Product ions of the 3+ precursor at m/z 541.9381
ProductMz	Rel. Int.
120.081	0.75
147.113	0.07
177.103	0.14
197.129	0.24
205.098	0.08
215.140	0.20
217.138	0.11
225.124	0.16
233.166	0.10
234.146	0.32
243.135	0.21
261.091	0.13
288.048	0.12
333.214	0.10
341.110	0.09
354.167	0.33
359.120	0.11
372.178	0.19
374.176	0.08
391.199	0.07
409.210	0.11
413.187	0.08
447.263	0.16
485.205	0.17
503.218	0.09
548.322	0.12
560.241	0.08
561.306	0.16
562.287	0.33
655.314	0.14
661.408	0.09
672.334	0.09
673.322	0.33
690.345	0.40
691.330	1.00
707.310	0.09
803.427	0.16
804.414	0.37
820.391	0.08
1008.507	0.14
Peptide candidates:
  ELEMIGFIEN(+0.98)NVSK | 85%
  ELEMIGFIENN(+0.98)VSK | 15%
Localization is not certain.
Mods: deamidation on N10
Molecular formula: C71H114N16O25S
Monoisotopic mass: 1622.7862 Da
Precursor error: +3.9 ppm
Bonds covered: 12 of 13
Source protein: Pachytene checkpoint protein 2 homolog (TRIP13, Q15645)
Species: Homo sapiens
Observed mass: 1622.792 Da
Order not shown by the fragments: E1-L2
Ions assigned for the first candidate: immonium F = 120.081 | y1 = 147.113 | int GF-28 = 177.103 | int GF = 205.098 | a2 = 215.140 | b2-18 = 225.124 | y2 = 234.146 | b2 = 243.135 | int EM = 261.091 | y3 = 333.214 | int EN(+0.98)N-18 = 341.110 | b3-18 = 354.167 | int EN(+0.98)N = 359.120 | b3 = 372.178 | int LEM = 374.176 | y4 = 447.263 | b4-18 = 485.205 | b4 = 503.218 | y5 = 562.287 | b6-18 = 655.314 | b6 = 673.322 | y6 = 691.330 | y7 = 804.414 | b7 = 820.391 | y9 = 1008.507

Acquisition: Derived from Homo sapiens. The proteins were cleaved with trypsin. Fragmentation mode: HCD.